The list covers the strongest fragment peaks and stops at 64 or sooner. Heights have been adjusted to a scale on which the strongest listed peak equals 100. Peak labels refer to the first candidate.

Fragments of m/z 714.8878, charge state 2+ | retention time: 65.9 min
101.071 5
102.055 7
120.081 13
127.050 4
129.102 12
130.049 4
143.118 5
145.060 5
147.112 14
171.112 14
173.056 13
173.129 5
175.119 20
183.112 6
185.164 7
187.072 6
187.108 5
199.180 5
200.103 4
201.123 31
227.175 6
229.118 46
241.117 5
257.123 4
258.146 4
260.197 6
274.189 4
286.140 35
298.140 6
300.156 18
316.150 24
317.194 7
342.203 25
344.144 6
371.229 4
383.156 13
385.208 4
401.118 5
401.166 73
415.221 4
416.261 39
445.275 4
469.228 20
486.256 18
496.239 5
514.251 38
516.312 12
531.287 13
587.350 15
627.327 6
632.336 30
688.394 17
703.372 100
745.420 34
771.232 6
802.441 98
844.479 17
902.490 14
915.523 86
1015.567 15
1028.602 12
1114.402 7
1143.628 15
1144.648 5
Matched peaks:
mz,ion
703.372,y7
802.441,y8
915.523,y9
401.166,b4
229.118,int. DL
416.261,y4
514.251,b5
286.140,b3
201.123,int. DL-CO
632.336,y6
342.203,int. LDI
316.150,int. TDV
175.119,y1
486.256,a5
1143.628,y11
171.112,int. VA
383.156,b4-H2O
531.287,y5
173.056,b2
1028.602,y10
317.194,y3
298.140,int. TDV-H2O
227.175,int. IL
344.144,int. DLD
143.118,int. VA-CO
199.180,int. IL-CO
145.060,a2
496.239,b5-H2O
258.146,a3
Putative peptide: GDLDILVATDVAAR
P(correct): 99%
Close rivals: n/a
Matched intensity: 71%
Backbone bonds with an ion: 11 of 13
Organism: Escherichia coli
Observed mass: 1427.761 Da
Order taken from the database: G1-D2

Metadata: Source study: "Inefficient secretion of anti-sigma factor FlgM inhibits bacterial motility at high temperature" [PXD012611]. Species: Escherichia coli. The sample: run type: fraction series; material: cells; pool: peptides of all growth temperatures (37°C and 42°C); extract: high pH reversed-phase peptide fraction. For digestion, trypsin was used. What were the spectra measured on? Q Exactive.